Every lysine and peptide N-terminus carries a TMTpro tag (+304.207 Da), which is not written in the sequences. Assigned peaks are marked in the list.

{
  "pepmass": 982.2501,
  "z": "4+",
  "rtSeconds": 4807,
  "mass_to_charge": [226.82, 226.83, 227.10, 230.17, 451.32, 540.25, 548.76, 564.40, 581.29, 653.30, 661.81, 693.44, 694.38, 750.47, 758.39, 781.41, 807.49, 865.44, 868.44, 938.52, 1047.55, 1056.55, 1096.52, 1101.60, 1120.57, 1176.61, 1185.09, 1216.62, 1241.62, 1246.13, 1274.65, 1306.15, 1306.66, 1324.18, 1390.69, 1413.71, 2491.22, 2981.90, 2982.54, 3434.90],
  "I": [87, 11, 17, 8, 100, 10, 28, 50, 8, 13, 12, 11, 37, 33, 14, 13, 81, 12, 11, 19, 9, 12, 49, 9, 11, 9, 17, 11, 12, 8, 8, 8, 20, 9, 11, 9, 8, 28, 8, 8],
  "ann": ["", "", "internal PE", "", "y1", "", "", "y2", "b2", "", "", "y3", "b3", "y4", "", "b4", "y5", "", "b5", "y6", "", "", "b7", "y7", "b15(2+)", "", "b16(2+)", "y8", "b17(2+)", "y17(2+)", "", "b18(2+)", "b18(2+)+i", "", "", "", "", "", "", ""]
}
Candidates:
#1 M(ox)EISSNNPELGDAKEEIEVDYMGGEIK (prob. 0.99)
Modifications: oxidation on M1 | Precursor mass error: -2.1 ppm | Order not shown by the fragments: M1-E2, P8-L10, G11-E15

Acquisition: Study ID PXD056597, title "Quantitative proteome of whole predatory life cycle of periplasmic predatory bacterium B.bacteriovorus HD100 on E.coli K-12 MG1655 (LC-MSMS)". Species: Bdellovibrio bacteriovorus HD100. Sample details: strain: HD100 and K-12 MG1655; material: cell pellet; genotype: wild type; medium: Ca/HEPES buffer. The enzyme used for digestion was trypsin. Instrument | Orbitrap Fusion Lumos.